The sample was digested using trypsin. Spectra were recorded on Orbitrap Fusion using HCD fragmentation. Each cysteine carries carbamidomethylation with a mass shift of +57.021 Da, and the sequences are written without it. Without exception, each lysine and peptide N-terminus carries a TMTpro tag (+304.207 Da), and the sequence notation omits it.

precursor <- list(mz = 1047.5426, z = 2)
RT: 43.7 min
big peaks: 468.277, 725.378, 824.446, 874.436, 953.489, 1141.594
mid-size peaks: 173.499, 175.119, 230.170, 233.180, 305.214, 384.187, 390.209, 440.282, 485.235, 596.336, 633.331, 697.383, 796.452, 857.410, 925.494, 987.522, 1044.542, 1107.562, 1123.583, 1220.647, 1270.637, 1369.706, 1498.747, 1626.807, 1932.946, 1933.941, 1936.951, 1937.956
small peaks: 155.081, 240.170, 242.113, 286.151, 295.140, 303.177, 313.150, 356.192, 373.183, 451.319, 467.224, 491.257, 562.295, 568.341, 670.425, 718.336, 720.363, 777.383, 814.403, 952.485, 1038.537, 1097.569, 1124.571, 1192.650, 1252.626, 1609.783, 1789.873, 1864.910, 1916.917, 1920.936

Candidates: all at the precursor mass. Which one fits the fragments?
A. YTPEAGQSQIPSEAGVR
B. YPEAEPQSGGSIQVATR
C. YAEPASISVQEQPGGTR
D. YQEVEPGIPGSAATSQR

Answer: D
b and y ions with a match: 3 for A, 3 for B, 5 for C and 23 for D.

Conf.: very high, 99%
Explained peaks: 1141.594 y12; 874.436 y9; 953.489 b5; 468.277 b1; 725.378 b3; 824.446 b4; 596.336 b2; 440.282 a1; 1270.637 y13; 305.214 cleaved tag; 1220.647 b8; 1369.706 y14; 175.119 y1; 857.410 y9-NH3; 697.383 a3; 1107.562 b7; 796.452 a4; 1626.807 y16; 1498.747 y15; 1123.583 y12-H2O; 384.187 int(PGSAA); 1044.542 y11; 925.494 a5; 390.209 y3; 987.522 y10; 633.331 y6; 485.235 int(PGSAAT); 568.341 a2; 313.150 int(PGSA); 1124.571 y12-NH3; 491.257 y4; 1192.650 a8; 1038.537 precursor-H2O++; 1609.783 y16-NH3; 562.295 y5; 1252.626 y13-H2O; 303.177 y2; 155.081 int(PG); 777.383 y8; 242.113 int(PGS); 286.151 y2-NH3; 720.363 y7; 373.183 y3-NH3